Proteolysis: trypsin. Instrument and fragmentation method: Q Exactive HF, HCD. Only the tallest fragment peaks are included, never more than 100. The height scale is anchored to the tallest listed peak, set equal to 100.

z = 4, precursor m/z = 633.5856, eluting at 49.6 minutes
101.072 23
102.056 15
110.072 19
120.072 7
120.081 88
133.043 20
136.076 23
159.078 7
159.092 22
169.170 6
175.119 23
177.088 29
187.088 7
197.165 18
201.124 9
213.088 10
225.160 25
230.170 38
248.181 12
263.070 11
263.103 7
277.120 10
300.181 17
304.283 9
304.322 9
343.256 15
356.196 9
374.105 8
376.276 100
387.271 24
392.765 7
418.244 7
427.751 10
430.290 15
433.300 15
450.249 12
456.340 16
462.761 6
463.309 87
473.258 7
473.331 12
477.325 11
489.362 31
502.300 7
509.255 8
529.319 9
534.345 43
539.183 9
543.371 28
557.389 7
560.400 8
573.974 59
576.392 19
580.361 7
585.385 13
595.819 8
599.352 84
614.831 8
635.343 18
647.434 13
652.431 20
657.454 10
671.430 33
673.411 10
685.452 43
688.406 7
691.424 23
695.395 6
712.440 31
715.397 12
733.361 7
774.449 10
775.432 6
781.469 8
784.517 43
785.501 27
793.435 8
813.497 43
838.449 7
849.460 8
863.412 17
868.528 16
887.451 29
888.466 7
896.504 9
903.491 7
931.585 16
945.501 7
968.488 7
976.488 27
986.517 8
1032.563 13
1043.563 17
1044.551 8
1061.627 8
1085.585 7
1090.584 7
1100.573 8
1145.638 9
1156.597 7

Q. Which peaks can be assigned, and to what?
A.
y5	599.352
cleaved tag	230.170
b4	671.430
y6	712.440
b3	543.371
y3	387.271
y1	175.119
imm Q	101.072
imm C(cam)	133.043
y5^2	300.181
y8	868.528
b1	343.256
imm E	102.056
b2	430.290
b8	1145.638
y4	502.300
y10	1085.585
y11	1156.597
b6	945.501
y6-NH3	695.395

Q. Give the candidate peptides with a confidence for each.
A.
* (+229.16)-LSLQNC(+57.02)SLTEAGC(+57.02)GVLPDVLR (prob. 99%)
Likely also present: (+229.16)-EIGWGDVGGWTGQGGSILGTK(+229.16) (4+), giving y1 376.276, y2 477.325, b3 529.319, y3 534.345, y4 647.434, b4 715.397, b6 887.451, b7 986.517